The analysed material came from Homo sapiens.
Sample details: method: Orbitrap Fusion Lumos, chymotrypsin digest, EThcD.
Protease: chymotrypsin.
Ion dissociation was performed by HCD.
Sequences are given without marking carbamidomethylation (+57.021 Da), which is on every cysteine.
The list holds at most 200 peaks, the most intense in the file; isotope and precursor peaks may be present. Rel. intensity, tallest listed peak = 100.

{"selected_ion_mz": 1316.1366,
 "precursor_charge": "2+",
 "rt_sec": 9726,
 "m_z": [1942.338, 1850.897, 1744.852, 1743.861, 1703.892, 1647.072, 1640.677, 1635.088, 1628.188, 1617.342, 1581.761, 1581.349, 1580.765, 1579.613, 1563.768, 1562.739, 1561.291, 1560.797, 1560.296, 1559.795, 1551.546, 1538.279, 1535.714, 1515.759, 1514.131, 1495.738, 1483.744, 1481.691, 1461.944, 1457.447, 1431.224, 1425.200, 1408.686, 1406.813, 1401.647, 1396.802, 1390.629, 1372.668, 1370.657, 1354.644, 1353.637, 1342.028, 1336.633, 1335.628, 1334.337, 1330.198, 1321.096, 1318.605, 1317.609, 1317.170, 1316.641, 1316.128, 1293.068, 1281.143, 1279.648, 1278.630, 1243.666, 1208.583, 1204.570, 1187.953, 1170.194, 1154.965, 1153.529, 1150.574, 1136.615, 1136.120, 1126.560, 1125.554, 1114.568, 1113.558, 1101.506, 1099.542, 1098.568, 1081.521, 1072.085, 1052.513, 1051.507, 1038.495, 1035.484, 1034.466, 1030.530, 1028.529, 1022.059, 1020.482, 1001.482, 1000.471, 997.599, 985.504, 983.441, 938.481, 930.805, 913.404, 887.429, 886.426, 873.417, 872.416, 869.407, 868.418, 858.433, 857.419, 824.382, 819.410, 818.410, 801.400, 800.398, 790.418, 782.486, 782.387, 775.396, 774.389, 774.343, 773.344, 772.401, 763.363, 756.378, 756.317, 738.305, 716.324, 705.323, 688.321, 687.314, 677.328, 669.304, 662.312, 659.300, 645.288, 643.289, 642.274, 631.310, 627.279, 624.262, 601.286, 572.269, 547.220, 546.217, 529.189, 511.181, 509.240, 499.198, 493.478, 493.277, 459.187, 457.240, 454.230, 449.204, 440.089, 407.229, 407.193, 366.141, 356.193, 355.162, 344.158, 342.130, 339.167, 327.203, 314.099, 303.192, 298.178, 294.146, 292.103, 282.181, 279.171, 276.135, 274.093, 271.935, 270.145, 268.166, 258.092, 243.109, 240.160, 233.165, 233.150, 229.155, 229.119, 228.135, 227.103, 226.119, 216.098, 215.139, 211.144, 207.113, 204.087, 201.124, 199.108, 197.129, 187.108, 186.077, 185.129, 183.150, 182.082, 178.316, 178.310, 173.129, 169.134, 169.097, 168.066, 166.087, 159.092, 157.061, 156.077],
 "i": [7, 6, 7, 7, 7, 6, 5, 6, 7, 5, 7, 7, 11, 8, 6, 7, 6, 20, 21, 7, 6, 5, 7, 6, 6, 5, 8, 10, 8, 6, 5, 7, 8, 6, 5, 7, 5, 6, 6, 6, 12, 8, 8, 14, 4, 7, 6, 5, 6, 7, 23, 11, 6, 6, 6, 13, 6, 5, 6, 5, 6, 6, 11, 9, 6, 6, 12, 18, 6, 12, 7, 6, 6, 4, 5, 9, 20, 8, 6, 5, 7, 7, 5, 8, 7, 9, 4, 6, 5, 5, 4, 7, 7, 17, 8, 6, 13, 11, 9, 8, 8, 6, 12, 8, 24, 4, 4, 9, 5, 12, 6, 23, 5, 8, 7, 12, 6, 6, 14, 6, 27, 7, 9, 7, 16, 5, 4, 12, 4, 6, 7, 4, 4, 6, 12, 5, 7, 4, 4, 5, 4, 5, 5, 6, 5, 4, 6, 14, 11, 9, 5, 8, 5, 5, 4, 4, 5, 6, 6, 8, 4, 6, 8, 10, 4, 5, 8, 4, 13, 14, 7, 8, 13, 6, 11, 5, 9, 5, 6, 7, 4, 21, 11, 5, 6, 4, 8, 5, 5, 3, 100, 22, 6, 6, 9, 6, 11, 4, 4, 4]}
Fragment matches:
166.087	y_1
216.098	b_3
228.135	internal GGI
279.171	y_2
327.203	internal VQV
344.158	internal TNQ
356.193	internal NQI
407.229	y_3
449.204	internal LGYD
457.240	internal TNQI
459.187	internal DTNQ
677.328	a_8
687.314	b_8-18
688.321	b_8-18 isotope
705.323	b_8
790.418	a_9
800.398	b_9-18
801.400	b_9-18 isotope
818.410	b_9
819.410	b_9 isotope
824.382	y_7
857.419	b_10-18
1020.482	b_11-18
1038.495	b_11
1051.507	y_10
1052.513	y_10 isotope
1150.574	y_11
1153.529	b_12
1278.630	y_12
1316.128	precursor(2+)
1316.641	precursor(2+) isotope
1335.628	b_14-18
1336.633	b_14-18 isotope
1353.637	b_14
1354.644	b_14 isotope
1481.691	b_15
1580.765	b_16
1581.761	b_16 isotope
Call: GTGSMTGILGYDTVQVGGISDTNQIF - very likely
Modifications: none
Theoretical neutral mass: 2630.2534 Da
Explained intensity: 23%
Measured neutral mass: 2630.259 Da